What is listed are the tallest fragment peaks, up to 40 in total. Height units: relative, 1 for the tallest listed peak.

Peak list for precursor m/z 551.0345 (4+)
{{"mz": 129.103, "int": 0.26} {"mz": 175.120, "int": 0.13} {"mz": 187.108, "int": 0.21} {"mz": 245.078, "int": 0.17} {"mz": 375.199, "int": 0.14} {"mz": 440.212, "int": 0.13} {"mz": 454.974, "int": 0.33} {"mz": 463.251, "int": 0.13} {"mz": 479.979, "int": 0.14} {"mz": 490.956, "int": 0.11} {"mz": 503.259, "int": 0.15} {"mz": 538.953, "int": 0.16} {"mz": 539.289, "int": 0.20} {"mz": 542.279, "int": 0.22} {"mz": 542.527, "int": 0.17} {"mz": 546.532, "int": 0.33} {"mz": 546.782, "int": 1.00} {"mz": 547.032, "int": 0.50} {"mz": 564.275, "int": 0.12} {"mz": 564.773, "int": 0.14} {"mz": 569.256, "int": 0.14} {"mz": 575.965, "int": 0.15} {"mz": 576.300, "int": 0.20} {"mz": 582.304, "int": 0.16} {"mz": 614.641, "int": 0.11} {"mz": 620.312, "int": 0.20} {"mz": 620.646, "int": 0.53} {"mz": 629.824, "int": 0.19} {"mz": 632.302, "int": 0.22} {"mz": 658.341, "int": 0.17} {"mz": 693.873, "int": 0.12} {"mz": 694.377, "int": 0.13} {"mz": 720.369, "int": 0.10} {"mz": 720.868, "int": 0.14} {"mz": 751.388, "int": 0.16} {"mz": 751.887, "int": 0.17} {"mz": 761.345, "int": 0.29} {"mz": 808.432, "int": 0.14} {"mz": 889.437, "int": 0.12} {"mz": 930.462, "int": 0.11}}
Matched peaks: y1 (175.120); y3 (375.199); y4 (503.259); y5 (632.302); y6 (761.345); y7 (889.437); y10++ (629.824); y11++ (693.873); y12++ (751.388); y13+++ (538.953); y15+++ (620.312); y9-H2O++ (564.275); y9-NH3++ (564.773); b4-H2O (440.212); b5-H2O (569.256); p-H2O++++ (546.532); p-NH3++++ (546.782); internal-DE (245.078); y13+++ iso1 (539.289); p-NH3++++ iso1 (547.032); y11++ iso1 (694.377); y12++ iso1 (751.887)
ID: QTLDELDKLQQKEEQAER, secure, 99%
Mods: none; Calculated monoisotopic mass: 2200.0972 Da; Matched intensity: 59%; Bond coverage: 11 of 17; From protein: Hyaluronan mediated motility receptor (HMMR, O75330); Position in protein: 380-397; Precursor neutral mass: 2200.109 Da; Residues whose order the peaks leave open: Q1-L3, D4-E5, L9-Q11, A16-E17

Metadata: organism=Homo sapiens. Enzyme used for proteolysis: trypsin. Fragmented using HCD.